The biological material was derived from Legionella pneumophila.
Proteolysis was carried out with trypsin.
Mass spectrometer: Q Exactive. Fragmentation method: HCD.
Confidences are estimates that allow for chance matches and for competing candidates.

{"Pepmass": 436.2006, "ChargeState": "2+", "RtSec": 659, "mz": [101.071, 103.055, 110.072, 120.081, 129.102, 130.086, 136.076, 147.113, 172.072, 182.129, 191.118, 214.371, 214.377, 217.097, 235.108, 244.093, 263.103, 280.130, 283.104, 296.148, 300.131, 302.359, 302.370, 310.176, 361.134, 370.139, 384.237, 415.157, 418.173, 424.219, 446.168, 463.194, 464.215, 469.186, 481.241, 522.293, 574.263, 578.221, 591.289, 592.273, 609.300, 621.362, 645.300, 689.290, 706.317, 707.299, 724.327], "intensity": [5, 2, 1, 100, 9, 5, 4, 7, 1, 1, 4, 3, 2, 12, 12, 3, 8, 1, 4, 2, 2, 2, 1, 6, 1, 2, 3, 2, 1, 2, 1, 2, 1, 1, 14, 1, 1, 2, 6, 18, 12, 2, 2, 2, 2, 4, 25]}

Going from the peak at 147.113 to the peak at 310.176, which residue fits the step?
The observed gap, 163.063, agrees with the residue mass of tyrosine (Y), 163.063.

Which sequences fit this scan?
FDQGNYK, 0.99

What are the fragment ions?
147.11 → y1
310.18 → y2
424.22 → y3
481.24 → y4
609.30 → y5
724.33 → y6
263.10 → b2
129.10 → y1-H2O
130.09 → y1-NH3
464.22 → y4-NH3
592.27 → y5-NH3
706.32 → y6-H2O
707.30 → y6-NH3
235.11 → a2
172.07 → int. GN
244.09 → int. DQ
300.13 → int. QGN
415.16 → int. DQGN
463.19 → int. QGNY
101.07 → immonium Q
120.08 → immonium F
136.08 → immonium Y

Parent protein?
Opacity protein-like surface antigen (JBJ86_09400, A0A378K2V1), residues 206 to 212; it is shared, with other genes numbering 3.

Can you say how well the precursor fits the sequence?
The error is -0.6 ppm relative to the theoretical m/z of 436.2009.

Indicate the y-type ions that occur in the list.
y1, y2, y3, y4, y5 and y6.

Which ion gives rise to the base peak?
m/z 120.081 is immonium F: the immonium ion of phenylalanine.